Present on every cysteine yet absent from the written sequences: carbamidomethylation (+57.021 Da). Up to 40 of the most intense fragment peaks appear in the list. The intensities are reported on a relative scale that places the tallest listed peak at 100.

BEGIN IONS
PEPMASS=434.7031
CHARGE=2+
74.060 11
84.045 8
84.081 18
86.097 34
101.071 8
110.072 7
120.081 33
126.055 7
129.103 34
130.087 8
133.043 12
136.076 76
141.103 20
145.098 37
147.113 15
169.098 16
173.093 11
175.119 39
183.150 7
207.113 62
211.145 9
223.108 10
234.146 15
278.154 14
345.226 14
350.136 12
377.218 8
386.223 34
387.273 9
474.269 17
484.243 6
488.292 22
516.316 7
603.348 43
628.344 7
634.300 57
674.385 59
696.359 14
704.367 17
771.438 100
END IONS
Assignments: 207.113 [a2], 634.300 [y5], 175.119 [y1], 86.097 [L/I immonium], 120.081 [F immonium], 474.269 [y4], 345.226 [y3], 133.043 [C(cam) immonium], 84.045 [E-H2O immonium]
Proposed sequence: SFCEGIR - near certain, 99%
Modifications: only the fixed ones
Theoretical neutral mass: 867.3909 Da
Precursor mass error: +0.9 ppm
Observed mass: 867.392 Da
Residues the ladder does not order: S1-F2, G5-I6

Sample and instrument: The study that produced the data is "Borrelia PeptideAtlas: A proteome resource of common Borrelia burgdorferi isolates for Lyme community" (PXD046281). Sample from Borreliella burgdorferi. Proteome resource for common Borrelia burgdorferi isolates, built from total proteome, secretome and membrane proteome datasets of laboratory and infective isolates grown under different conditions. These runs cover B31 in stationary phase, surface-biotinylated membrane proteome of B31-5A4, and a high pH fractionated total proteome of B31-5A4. Conditions of this sample: run type: fraction series; strain: B31-5A4; extract: total proteome, high pH reversed-phase fractionation; fraction: fraction 10.